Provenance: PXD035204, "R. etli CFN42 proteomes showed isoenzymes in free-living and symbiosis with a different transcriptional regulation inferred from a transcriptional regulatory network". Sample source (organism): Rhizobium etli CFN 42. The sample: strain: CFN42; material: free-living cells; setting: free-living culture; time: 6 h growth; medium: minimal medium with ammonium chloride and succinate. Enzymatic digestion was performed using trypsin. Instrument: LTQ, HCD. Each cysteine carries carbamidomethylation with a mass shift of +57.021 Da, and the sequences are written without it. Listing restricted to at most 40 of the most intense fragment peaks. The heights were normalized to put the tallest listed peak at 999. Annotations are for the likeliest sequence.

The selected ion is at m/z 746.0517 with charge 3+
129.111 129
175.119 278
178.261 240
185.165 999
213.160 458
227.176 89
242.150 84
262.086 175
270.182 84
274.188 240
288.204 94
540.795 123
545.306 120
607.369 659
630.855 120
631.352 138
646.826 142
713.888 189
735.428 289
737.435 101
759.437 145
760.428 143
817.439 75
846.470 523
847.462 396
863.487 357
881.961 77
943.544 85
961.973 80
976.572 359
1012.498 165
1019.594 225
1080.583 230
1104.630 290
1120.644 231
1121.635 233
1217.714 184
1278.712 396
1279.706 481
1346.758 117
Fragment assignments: 175.119 [y1] | 274.188 [y2] | 607.369 [y5] | 735.428 [y6] | 863.487 [y7] | 976.572 [y8] | 1104.630 [y9] | 1217.714 [y10] | 1346.758 [y11] | 817.439 [y14^2] | 881.961 [y15^2] | 961.973 [y16^2] | 1012.498 [y17^2] | 213.160 [b2] | 185.165 [a2] | 242.150 [int LQ] | 262.086 [int TC]
Proposed peptide: VITCEDTAELQLQQPHVVR
Reliability: almost certain
Other candidates: none close
Modifications: only the fixed ones
Chemical formula: C95H158N28O32S
Precursor error: +0.7 ppm
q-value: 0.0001
Protein's organism: Rhizobium etli
Stretches of unproven order: V1-I2, D6-A8, P15-V17